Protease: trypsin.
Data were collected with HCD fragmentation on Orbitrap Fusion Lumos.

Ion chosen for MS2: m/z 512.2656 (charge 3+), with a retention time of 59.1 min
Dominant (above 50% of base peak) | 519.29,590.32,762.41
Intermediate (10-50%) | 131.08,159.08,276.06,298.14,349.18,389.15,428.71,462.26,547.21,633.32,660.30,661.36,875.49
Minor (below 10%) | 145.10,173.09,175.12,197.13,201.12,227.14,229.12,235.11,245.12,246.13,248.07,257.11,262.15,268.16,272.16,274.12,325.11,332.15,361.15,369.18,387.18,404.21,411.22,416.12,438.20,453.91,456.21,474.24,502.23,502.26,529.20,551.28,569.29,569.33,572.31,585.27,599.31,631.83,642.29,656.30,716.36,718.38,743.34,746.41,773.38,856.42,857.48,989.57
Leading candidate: SAIDC[Carbamidomethyl]IITAAGLSSR, probability 0.99
Mods: carbamidomethylation on C5
Elemental formula: C63H111N19O23S
Calculated monoisotopic mass: 1533.7821 Da
Precursor error: -4.6 ppm
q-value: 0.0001
Precursor neutral mass: 1533.775 Da
Peak labels: 175.12: y1 | 262.15: y2 | 349.18: y3 | 462.26: y4 | 519.29: y5 | 590.32: y6 | 661.36: y7 | 762.41: y8 | 875.49: y9 | 159.08: b2 | 272.16: b3 | 387.18: b4 | 547.21: b5 | 660.30: b6 | 773.38: b7 | 245.12: y2-17 | 332.15: y3-17 | 502.26: y5-17 | 572.31: y6-18 | 857.48: y9-18 | 369.18: b4-18 | 529.20: b5-18 | 642.29: b6-18 | 856.42: b8-18 | 131.08: a2 | 145.10: int(TA-28) | 173.09: int(TA) | 201.12: int(LS) | 229.12: int(ID) | 246.13: int(C[Carbamidomethyl]I-28) | 248.07: int(DC[Carbamidomethyl]-28) | 274.12: int(C[Carbamidomethyl]I) | 276.06: int(DC[Carbamidomethyl]) | 389.15: int(IDC[Carbamidomethyl]) | 502.23: int(IDC[Carbamidomethyl]I)